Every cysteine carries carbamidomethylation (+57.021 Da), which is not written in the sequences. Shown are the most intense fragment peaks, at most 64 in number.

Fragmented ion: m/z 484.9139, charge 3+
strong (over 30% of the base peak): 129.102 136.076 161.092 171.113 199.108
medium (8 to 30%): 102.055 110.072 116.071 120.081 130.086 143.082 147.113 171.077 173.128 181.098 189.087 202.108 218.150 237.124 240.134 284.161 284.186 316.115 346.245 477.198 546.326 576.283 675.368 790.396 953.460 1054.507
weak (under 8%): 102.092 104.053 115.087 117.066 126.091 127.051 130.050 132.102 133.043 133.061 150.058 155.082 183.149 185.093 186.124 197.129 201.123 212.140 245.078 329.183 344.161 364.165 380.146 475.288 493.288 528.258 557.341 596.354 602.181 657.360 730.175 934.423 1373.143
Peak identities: {"147.113": "y1", "218.150": "y2", "346.245": "y3", "475.288": "y4", "546.326": "y5", "675.368": "y6", "790.396": "y7", "953.460": "y8", "1054.507": "y9", "576.283": "y10^2", "189.087": "b2", "129.102": "y1-H2O", "130.086": "y1-NH3", "201.123": "y2-NH3", "657.360": "y6-H2O", "329.183": "y6-H2O^2", "171.077": "b2-H2O", "284.161": "b3-H2O", "161.092": "a2", "171.113": "PT-CO internal", "181.098": "PT-H2O internal", "199.108": "PT internal", "245.078": "DE internal", "316.115": "DEA internal", "380.146": "TYD internal", "477.198": "PTYD internal", "102.055": "imm E", "136.076": "imm Y"}
Suggested sequence: TSLPTYDEAEKAK (0.99)
Modified residues: none
Formula: C63H101N15O24
Monoisotopic mass: 1451.7144 Da
Error: +3.8 ppm
Protein's organism: Homo sapiens

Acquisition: The sample was taken from Homo sapiens. Recorded for this sample: strain: EBV-transformed B-lymphoblastoid cell line; material: cells; medium: RPMI with 10% fetal calf serum; extract: HLA-DQ bound peptides, anti-DQ affinity purification and acid elution; method: nano-LC C18, Q Exactive data-dependent acquisition, positive mode. Fragmentation was carried out by HCD.